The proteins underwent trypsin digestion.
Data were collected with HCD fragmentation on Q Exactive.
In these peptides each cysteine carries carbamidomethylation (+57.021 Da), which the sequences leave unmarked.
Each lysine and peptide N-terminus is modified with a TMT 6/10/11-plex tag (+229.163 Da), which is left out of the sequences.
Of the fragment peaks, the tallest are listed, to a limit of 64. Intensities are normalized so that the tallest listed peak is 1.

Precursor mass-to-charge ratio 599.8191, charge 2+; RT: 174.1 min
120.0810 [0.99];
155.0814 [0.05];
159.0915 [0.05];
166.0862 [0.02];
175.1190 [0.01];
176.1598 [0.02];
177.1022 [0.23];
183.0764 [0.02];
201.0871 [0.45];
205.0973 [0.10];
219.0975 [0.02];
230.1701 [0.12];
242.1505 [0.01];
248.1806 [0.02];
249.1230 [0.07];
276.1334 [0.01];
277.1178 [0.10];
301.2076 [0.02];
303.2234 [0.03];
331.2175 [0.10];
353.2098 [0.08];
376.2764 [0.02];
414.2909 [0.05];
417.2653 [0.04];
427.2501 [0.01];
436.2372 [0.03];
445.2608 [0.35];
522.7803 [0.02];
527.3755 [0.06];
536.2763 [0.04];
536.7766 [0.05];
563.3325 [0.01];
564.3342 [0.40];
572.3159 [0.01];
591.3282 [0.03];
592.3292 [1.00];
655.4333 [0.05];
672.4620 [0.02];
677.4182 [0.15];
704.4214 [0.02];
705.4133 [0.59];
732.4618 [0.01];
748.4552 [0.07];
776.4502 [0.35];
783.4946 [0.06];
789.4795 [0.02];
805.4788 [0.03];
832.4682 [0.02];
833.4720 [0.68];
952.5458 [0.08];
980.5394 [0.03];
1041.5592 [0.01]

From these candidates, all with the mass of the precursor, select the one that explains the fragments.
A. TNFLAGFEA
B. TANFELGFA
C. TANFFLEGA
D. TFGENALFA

The answer is A. b and y ions matched to peaks: 8 for A, 2 for B, 2 for C and 1 for D.

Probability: 0.99
Ions assigned: 120.0810 imm F, 177.1022 internal GF-CO, 201.0871 y2-H2O, 205.0973 internal GF, 219.0975 y2, 230.1701 intact tag, 242.1505 internal LAG, 249.1230 internal FE-CO, 276.1334 internal AGF, 277.1178 internal FE, 303.2234 a1, 331.2175 b1, 417.2653 a2, 427.2501 b2-H2O, 445.2608 b2, 564.3342 a3, 592.3292 b3, 677.4182 a4, 705.4133 b4, 748.4552 a5, 776.4502 b5, 805.4788 a6, 833.4720 b6, 952.5458 a7, 980.5394 b7